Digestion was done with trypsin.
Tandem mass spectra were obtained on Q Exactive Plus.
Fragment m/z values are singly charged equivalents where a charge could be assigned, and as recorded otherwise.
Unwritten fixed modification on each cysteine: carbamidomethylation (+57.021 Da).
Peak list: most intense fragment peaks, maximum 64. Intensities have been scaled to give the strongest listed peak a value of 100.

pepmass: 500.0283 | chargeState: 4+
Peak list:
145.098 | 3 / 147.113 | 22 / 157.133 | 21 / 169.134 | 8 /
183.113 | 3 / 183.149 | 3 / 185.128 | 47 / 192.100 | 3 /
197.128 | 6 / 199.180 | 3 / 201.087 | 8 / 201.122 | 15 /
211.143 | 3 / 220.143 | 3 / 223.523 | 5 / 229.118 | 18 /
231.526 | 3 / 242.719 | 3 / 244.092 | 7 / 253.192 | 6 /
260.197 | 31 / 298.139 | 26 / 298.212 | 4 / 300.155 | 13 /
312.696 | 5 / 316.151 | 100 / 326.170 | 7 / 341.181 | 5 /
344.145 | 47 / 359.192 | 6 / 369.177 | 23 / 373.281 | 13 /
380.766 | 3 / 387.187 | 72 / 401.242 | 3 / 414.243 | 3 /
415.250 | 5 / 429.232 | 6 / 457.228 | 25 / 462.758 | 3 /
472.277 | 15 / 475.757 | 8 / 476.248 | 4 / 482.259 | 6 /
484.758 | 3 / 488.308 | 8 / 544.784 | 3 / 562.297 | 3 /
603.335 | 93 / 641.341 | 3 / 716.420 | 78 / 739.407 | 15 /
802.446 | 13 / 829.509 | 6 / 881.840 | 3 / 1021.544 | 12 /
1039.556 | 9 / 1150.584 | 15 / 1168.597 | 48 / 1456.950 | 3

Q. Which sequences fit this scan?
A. RKEPLDQTAEILDDIIK
Chance of being right: 0.99

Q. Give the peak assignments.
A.
ion	m/z
y1	147.11
y2	260.20
y3	373.28
y4	488.31
y5	603.34
y6	716.42
y7	829.51
y7^2	415.25
b3	414.24
b5^2	312.70
b6	739.41
b8^2	484.76
b9	1039.56
b10	1168.60
b11^2	641.34
b8-H2O^2	475.76
b8-NH3^2	476.25
b9-H2O	1021.54
b10-H2O	1150.58
internal-PL-CO	183.15
internal-AE	201.09
internal-LD-CO	201.12
internal-PL	211.14
internal-LD	229.12
internal-DQ	244.09
internal-PLD	326.17
internal-LDD	344.15
internal-ILDD	457.23

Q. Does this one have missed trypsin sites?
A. Total missed: 2 (after R1 and K2).

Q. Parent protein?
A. Glucose/ribitol dehydrogenase family protein (sdr-1, A0A060HH82), residues 42 to 58.